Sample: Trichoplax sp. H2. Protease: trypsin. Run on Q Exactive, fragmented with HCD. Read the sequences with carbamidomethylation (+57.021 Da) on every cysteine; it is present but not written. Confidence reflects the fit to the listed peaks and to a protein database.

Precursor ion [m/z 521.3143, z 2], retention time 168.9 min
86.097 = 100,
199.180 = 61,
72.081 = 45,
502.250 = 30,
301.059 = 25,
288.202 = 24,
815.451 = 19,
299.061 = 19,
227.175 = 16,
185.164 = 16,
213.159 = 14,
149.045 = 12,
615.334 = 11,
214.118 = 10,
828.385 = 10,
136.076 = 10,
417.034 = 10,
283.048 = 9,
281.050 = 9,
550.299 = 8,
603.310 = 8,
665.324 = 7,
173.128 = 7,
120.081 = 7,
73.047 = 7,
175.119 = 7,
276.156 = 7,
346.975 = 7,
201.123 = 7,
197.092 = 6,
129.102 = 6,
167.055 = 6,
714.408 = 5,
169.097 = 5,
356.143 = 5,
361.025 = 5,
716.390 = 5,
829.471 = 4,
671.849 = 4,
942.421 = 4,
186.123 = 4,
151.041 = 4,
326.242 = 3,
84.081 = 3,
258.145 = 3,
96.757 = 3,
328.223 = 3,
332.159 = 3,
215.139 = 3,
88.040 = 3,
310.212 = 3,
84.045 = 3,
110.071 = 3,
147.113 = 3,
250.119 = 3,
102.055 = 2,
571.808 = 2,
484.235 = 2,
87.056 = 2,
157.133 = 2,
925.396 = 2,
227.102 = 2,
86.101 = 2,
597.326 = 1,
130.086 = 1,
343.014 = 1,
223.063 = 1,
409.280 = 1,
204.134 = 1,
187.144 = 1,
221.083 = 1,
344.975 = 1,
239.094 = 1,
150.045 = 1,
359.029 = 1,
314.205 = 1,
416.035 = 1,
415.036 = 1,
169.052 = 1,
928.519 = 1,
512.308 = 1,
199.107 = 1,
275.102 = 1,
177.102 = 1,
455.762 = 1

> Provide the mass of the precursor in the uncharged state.
The calculation (m/z − 1.00728) × 2 returns 1040.614 Da.

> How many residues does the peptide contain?
It contains 9 residues.

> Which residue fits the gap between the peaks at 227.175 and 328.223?
The distance between the peaks is 101.048, which fits the residue mass of threonine (T), 101.048.

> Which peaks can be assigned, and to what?
V immonium (72.08), E-H2O immonium (84.05), K-NH3 immonium (84.08), L/I immonium (86.10), E immonium (102.06), y1-H2O (129.10), y1-NH3 (130.09), y1 (147.11), internal TV-CO (173.13), internal VL-CO (185.16), internal IT-CO (187.14), internal PE-CO (199.11), a2 (199.18), internal TV (201.12), internal VL (213.16), internal IT (215.14), internal PE (227.10), b2 (227.18), y2-H2O (258.15), y2 (276.16), b3-H2O (310.21), internal ITV (314.21), b3 (328.22), internal PEE (356.14), b4-H2O (409.28), y8-H2O++ (455.76), y4-H2O (484.24), y4 (502.25), parent-H2O++ (512.31), y5-H2O (597.33), y5 (615.33), y6 (714.41), y7 (815.45)

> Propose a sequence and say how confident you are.
LITVLPEEK
Estimated confidence: 99%

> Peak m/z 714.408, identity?
Peak m/z 714.408 -> y6: the last 6 residues (VLPEEK), charge 1+.

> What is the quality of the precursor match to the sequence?
Referenced to the computed m/z of 521.3132, the error is +2.2 ppm.

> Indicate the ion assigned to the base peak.
The ion L/I immonium accounts for m/z 86.097: the immonium ion of leucine or isoleucine.